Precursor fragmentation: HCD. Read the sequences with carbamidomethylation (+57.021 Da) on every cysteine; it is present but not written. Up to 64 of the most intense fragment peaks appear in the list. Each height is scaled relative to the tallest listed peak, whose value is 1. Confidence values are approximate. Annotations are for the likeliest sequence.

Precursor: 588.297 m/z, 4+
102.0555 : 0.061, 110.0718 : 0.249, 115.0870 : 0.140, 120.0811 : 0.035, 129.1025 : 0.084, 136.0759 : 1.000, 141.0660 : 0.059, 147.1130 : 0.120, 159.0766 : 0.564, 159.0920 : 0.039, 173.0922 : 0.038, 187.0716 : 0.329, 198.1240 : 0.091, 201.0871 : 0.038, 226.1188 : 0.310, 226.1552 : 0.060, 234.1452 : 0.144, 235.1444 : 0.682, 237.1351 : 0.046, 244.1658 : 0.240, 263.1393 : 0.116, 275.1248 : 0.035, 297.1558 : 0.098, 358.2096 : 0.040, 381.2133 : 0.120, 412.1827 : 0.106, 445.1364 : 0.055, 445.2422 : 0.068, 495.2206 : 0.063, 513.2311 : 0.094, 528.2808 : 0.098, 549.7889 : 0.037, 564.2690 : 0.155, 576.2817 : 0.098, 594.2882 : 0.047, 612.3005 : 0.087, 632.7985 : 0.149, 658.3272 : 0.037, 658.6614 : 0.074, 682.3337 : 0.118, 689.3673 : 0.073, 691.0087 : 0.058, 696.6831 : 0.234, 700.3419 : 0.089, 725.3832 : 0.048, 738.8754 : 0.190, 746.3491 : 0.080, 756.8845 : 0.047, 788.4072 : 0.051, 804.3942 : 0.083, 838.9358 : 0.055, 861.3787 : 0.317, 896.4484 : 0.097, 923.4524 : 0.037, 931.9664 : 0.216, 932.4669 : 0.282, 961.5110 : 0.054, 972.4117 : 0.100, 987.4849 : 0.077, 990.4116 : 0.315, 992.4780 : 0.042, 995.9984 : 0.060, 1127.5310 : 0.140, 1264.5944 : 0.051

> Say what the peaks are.
136.0759 = Y immonium, 235.1444 = a(2), 159.0766 = AD-CO internal, 187.0716 = AD internal, 226.1188 = PQ internal, 932.4669 = y(16)^2 M+1, 110.0718 = H immonium, 244.1658 = y(2), 696.6831 = y(18)^3, 931.9664 = y(16)^2, 738.8754 = y(12)^2, 564.2690 = y(9)^2, 632.7985 = y(10)^2, 1127.5310 = y(9), 147.1130 = y(1), 682.3337 = y(11)^2, 263.1393 = b(2), 412.1827 = PQAD internal, 576.2817 = y(5), 297.1558 = PQA internal, 896.4484 = y(15)^2, 513.2311 = PQADT internal, 198.1240 = PQ-CO internal, 612.3005 = PQADTV internal, 129.1025 = y(1)-H2O, 804.3942 = y(7), 987.4849 = y(17)-NH3^2, 689.3673 = y(6), 445.2422 = y(4), 995.9984 = y(17)^2, 226.1552 = y(2)-H2O, 838.9358 = y(14)^2, 1264.5944 = y(10), 788.4072 = y(13)^2, 237.1351 = VH internal, 358.2096 = y(3), 159.0920 = W immonium, 923.4524 = y(16)-NH3^2, 275.1248 = HH internal

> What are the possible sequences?
VYPQADTVIVHHWDIMSNPK (confidence 0.99)

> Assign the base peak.
The annotation at m/z 136.0759 is Y immonium, which stands for the immonium ion of tyrosine.

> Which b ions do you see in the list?
b2.

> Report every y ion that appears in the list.
y1, y2, y3, y4, y5, y6, y7, y9, y10, y11, y12, y13, y14, y15, y16, y17 and y18.